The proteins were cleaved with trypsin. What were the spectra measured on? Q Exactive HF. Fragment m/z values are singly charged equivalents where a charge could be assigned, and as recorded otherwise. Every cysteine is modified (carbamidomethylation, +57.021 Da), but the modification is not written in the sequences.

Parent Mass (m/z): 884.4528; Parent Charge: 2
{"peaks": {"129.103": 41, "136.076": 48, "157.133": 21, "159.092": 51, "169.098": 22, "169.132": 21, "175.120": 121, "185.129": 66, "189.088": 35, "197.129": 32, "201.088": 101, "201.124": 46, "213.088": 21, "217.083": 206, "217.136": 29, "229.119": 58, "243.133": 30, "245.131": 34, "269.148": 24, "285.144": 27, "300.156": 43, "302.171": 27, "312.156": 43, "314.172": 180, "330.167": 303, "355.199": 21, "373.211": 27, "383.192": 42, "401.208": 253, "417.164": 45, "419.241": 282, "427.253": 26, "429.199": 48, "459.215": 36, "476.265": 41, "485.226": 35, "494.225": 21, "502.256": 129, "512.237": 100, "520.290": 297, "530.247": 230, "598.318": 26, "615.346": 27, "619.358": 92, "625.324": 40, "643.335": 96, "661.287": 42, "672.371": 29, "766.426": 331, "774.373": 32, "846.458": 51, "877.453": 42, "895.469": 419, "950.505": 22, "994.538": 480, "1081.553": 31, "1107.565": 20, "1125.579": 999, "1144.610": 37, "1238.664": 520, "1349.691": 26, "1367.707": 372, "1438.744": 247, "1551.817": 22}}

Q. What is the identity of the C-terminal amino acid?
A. R, that is, arginine.

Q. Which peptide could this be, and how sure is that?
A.
1. TDLAEIMVEFVTPFR [confident, 99%]

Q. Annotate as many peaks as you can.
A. 157.133 (internal LA-CO) | 175.120 (y1) | 185.129 (internal LA) | 189.088 (a2) | 201.088 (internal AE) | 201.124 (internal VT) | 217.083 (b2) | 217.136 (internal IM-CO) | 229.119 (internal DL) | 243.133 (internal EI) | 245.131 (internal IM) | 300.156 (internal DLA) | 302.171 (a3) | 312.156 (b3-H2O) | 314.172 (internal LAE) | 330.167 (b3) | 373.211 (a4) | 383.192 (b4-H2O) | 401.208 (b4) | 419.241 (y3) | 427.253 (internal LAEI) | 429.199 (internal DLAE) | 502.256 (a5) | 512.237 (b5-H2O) | 520.290 (y4) | 530.247 (b5) | 619.358 (y5) | 625.324 (b6-H2O) | 643.335 (b6) | 766.426 (y6) | 774.373 (b7) | 877.453 (y7-H2O) | 895.469 (y7) | 994.538 (y8) | 1107.565 (y9-H2O) | 1125.579 (y9) | 1238.664 (y10) | 1367.707 (y11) | 1438.744 (y12) | 1551.817 (y13)

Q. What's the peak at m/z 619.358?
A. m/z 619.358 corresponds to y5, i.e. the last 5 residues (VTPFR), charge 1+.

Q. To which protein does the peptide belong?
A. Tryptophan--tRNA ligase (trpS2, A0ABY3YZN8), residues 280 to 294.